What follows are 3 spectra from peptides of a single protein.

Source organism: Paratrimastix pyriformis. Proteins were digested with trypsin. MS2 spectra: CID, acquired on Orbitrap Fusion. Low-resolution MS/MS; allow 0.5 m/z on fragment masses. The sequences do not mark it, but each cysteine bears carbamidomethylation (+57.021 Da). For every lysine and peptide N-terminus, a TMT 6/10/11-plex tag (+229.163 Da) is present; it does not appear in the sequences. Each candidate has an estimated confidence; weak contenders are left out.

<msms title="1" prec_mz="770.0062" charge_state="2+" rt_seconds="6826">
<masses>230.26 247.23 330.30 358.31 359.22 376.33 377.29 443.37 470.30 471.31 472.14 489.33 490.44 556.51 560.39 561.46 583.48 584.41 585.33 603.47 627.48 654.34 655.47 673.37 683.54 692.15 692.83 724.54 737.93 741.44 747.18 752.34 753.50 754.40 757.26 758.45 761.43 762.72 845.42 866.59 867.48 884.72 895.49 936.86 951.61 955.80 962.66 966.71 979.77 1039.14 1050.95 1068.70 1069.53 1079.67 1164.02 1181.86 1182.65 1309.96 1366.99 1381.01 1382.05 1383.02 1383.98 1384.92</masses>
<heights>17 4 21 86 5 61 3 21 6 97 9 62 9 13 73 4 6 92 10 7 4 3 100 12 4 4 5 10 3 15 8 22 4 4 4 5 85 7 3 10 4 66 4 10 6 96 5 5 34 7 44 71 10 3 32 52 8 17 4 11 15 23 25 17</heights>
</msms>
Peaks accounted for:
| m/z | ion |
|---|---|
| 376.33 | y1 +K |
| 489.33 | y2 +L |
| 560.39 | y3 +A |
| 673.37 | y4 +I |
| 884.72 | y6 +NP |
| 955.80 | y7 +A |
| 1068.70 | y8 +I |
| 1181.86 | y9 +I |
| 358.31 | b1 +Q |
| 471.31 | b2 +I |
| 584.41 | b3 +I |
| 655.47 | b4 +A |
| 866.59 | b6 +NP |
| 979.77 | b7 +I |
| 1050.95 | b8 +A |
| 1164.02 | b9 +L |
| 962.66 | b7-NH3 |
| 330.30 | a1 |
| 443.37 | a2 |
| 556.51 | a3 |
| 627.48 | a4 |
| 741.44 | a5 |
| 951.61 | a7 |
| 761.43 | prec-H2O 2+ |
| 377.29 | y1 13C |
| 472.14 | b2 13C |
| 490.44 | y2 13C |
| 561.46 | y3 13C |
| 585.33 | b3 13C |
| 867.48 | b6 13C |
| 1069.53 | y8 13C |
Leading candidate: QIIANPIALK, probability 98%

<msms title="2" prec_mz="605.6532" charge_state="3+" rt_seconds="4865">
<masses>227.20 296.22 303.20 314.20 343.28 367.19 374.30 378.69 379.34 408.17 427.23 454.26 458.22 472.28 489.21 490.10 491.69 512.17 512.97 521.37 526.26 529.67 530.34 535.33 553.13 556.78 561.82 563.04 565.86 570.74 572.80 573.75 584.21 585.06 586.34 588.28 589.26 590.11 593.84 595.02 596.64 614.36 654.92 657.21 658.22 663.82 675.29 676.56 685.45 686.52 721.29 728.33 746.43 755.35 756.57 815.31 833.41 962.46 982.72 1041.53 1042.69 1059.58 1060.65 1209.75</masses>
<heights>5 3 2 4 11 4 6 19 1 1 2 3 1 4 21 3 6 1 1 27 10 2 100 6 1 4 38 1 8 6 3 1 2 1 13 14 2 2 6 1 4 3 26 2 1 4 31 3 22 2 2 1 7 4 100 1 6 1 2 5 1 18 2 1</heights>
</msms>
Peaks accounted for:
| m/z | ion |
|---|---|
| 303.20 | y2 +QR |
| 374.30 | y3 +A |
| 489.21 | y4 +D |
| 588.28 | y5 +V |
| 675.29 | y6 +S |
| 746.43 | y7 +A |
| 833.41 | y8 +S |
| 962.46 | y9 +E |
| 1059.58 | y10 +P |
| 530.34 | y10 2+ |
| 565.86 | y11 2+ +A |
| 343.28 | b1 +I |
| 586.34 | b3 +DQ |
| 685.45 | b4 +V |
| 756.57 | b5 +A |
| 378.69 | b5 2+ |
| 982.72 | b7 +PE |
| 535.33 | b8 2+ +S |
| 570.74 | b9 2+ +A |
| 614.36 | b10 2+ +S |
| 663.82 | b11 2+ +V |
| 472.28 | y4-NH3 |
| 521.37 | y10-H2O 2+ |
| 556.78 | y11-H2O 2+ |
| 526.26 | b8-H2O 2+ |
| 561.82 | b9-H2O 2+ |
| 654.92 | b11-H2O 2+ |
| 490.10 | y4 13C |
| 589.26 | y5 13C |
| 686.52 | b4 13C |
| 1060.65 | y10 13C |
Leading candidate: IDQVAPESASVDAQR, probability 99%

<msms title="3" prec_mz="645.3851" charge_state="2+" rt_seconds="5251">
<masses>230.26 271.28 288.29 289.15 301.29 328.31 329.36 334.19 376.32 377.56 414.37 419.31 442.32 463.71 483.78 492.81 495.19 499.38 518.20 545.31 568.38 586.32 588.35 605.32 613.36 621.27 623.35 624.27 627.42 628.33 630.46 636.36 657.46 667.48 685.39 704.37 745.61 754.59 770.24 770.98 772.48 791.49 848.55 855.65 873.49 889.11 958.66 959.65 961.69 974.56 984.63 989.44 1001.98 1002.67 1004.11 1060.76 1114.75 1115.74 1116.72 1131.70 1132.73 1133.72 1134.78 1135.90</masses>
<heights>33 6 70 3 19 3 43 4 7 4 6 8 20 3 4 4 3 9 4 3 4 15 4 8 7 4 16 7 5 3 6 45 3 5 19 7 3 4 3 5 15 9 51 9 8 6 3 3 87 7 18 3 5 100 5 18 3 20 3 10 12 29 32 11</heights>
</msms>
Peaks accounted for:
| m/z | ion |
|---|---|
| 288.29 | y2 +LR |
| 605.32 | y5 +STE |
| 704.37 | y6 +V |
| 791.49 | y7 +S |
| 848.55 | y8 +G |
| 961.69 | y9 +I |
| 329.36 | b1 +V |
| 442.32 | b2 +I |
| 499.38 | b3 +G |
| 586.32 | b4 +S |
| 685.39 | b5 +V |
| 772.48 | b6 +S |
| 873.49 | b7 +T |
| 1002.67 | b8 +E |
| 1115.74 | b9 +L |
| 271.28 | y2-NH3 |
| 588.35 | y5-NH3 |
| 568.38 | b4-H2O |
| 667.48 | b5-H2O |
| 754.59 | b6-H2O |
| 855.65 | b7-H2O |
| 984.63 | b8-H2O |
| 301.29 | a1 |
| 414.37 | a2 |
| 636.36 | prec-H2O 2+ |
| 1116.72 | b9 13C |
Leading candidate: VIGSVSTELR, probability 99%

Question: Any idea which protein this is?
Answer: Sec16 Sec23-binding domain-containing protein (PAPYR_5208, A0ABQ8ULS4).

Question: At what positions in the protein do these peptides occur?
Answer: VIGSVSTELR (53-62), IDQVAPESASVDAQR (396-410), QIIANPIALK (1099-1108).

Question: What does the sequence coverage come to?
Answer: The protein has 1128 residues and they cover 35 of them (3%).